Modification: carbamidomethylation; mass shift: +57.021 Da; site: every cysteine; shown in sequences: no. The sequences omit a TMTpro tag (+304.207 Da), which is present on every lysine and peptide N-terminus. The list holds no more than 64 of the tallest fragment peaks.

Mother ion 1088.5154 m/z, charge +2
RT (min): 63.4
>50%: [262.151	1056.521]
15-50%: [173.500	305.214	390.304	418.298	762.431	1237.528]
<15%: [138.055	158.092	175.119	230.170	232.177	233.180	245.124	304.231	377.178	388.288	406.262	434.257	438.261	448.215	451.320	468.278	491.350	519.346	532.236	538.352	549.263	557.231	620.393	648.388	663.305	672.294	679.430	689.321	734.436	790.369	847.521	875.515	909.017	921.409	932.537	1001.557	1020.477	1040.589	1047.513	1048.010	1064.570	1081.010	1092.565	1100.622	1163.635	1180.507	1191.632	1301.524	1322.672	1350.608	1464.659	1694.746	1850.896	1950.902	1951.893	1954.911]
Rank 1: ITENIGCVMTGM(ox)TADSR [moderate]; ITENIGCVM(ox)TGMTADSR [very low]
Organism: Rattus norvegicus
What each peak is (first sequence): 158.092 -> y1-NH3 | 175.119 -> y1 | 245.124 -> y2-NH3 | 262.151 -> y2 | 305.214 -> whole tag | 377.178 -> y3 | 390.304 -> a1 | 418.298 -> b1 | 448.215 -> y4 | 491.350 -> a2 | 519.346 -> b2 | 532.236 -> y5-NH3 | 549.263 -> y5 | 620.393 -> a3 | 648.388 -> b3 | 689.321 -> y7-CH4SO | 734.436 -> a4 | 762.431 -> b4 | 790.369 -> y8-CH4SO | 847.521 -> a5 | 875.515 -> b5 | 921.409 -> y9-CH4SO | 932.537 -> b6 | 1020.477 -> y10-CH4SO | 1056.521 -> precursor-CH4SO 2+ | 1064.570 -> a7 | 1092.565 -> b7 | 1163.635 -> a8 | 1180.507 -> y11-CH4SO | 1191.632 -> b8 | 1237.528 -> y12-CH4SO | 1301.524 -> y12 | 1322.672 -> b9 | 1350.608 -> y13-CH4SO | 1464.659 -> y14-CH4SO | 1694.746 -> y16-CH4SO | 1850.896 -> b15-CH4SO

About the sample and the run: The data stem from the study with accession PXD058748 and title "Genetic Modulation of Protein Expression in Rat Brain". This one is from Rattus norvegicus. Experimental condition: material: whole brain. Cleavage enzyme: trypsin. Instrument and fragmentation method: Orbitrap Fusion, HCD.